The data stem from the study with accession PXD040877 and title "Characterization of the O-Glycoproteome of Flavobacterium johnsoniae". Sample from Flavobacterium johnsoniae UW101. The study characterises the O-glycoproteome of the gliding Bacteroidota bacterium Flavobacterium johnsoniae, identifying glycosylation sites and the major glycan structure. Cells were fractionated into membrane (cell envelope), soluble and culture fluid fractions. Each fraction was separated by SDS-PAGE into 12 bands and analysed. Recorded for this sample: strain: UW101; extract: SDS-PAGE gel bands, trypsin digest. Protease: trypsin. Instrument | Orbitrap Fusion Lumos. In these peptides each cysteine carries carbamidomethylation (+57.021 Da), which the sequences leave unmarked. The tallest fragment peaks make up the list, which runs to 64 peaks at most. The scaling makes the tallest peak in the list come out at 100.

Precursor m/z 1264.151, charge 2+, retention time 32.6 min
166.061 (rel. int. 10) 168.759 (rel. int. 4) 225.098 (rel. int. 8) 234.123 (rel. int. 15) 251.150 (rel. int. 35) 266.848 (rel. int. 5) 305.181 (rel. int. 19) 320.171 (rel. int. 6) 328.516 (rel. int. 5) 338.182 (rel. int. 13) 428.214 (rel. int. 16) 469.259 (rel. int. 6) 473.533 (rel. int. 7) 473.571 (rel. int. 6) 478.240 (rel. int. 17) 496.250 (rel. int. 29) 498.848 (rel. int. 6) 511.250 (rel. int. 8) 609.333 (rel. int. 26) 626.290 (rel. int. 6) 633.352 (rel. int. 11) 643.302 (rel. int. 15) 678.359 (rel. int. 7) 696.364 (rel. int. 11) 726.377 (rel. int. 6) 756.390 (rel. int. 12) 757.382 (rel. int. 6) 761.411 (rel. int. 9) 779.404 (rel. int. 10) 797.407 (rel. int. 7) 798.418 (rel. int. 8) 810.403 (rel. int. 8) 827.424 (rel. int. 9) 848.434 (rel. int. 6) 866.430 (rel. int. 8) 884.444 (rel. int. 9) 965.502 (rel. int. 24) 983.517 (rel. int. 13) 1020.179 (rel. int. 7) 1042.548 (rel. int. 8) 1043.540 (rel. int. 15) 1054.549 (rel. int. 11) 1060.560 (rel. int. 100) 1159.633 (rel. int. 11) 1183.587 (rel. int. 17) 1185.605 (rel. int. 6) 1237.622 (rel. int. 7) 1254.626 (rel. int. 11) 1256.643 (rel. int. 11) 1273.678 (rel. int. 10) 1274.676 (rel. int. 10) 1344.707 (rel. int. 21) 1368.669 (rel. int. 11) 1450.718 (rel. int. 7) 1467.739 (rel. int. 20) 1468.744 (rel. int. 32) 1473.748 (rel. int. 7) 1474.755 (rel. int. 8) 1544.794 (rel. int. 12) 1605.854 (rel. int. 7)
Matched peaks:
1060.560,y10
251.150,b2
1468.744,b15 isotope
496.250,b5
609.333,b6
965.502,b10-H2O
1344.707,y13
1467.739,b15
305.181,y3
478.240,b5-H2O
1183.587,b12
428.214,int PTTQ
1043.540,y10-NH3
643.302,int PTTQTN
338.182,b3
983.517,b10
1544.794,y15
1254.626,b13
1256.643,y12-NH3
1054.549,b11
1159.633,y11
1368.669,b14
633.352,y6
696.364,b7
1274.676,y12 isotope
1273.678,y12
779.404,b8-H2O
884.444,b9
761.411,y7
1042.548,y10-H2O
225.098,int HS
866.430,b9-H2O
1474.755,y14 isotope
798.418,b8 isotope
797.407,b8
1473.748,y14
678.359,b7-H2O
1450.718,b15-NH3
320.171,b3-H2O
Rank 1: IHSSALSTSVAEANVPTTQTNIASK 0.99
Molecular formula: C106H179N31O40
Backbone bonds with an ion: 16 of 24
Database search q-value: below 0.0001
Organism: Flavobacterium johnsoniae
Residues whose order the peaks leave open: I1-H2, S4-A5, P16-T18, T20-I22, A23-K25